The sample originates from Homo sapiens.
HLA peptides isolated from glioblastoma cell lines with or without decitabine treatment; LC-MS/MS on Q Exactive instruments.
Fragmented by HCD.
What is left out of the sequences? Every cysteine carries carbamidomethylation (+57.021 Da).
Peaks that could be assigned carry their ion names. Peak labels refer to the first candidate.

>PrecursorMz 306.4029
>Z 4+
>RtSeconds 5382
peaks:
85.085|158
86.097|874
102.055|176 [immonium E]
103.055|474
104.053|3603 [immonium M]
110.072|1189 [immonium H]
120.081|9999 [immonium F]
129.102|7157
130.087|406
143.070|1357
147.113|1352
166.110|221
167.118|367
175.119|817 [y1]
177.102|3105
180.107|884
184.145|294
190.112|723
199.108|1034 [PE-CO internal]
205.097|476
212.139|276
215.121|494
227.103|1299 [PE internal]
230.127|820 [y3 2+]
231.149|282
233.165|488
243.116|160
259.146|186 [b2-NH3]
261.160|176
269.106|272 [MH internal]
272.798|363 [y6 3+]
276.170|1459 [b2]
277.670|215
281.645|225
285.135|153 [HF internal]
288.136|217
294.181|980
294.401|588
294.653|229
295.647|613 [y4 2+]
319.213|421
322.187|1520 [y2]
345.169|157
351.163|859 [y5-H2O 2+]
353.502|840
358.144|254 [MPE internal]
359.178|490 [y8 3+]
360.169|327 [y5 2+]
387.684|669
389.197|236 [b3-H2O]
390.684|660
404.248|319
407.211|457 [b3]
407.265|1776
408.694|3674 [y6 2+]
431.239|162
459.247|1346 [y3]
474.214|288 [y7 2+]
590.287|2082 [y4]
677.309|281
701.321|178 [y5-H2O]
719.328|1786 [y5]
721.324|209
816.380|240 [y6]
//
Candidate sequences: {"FKMPEMHFR": 0.99}
Matched intensity: 56%
Protein: Neuroblast differentiation-associated protein AHNAK (AHNAK, Q09666)
Protein positions: 1055-1063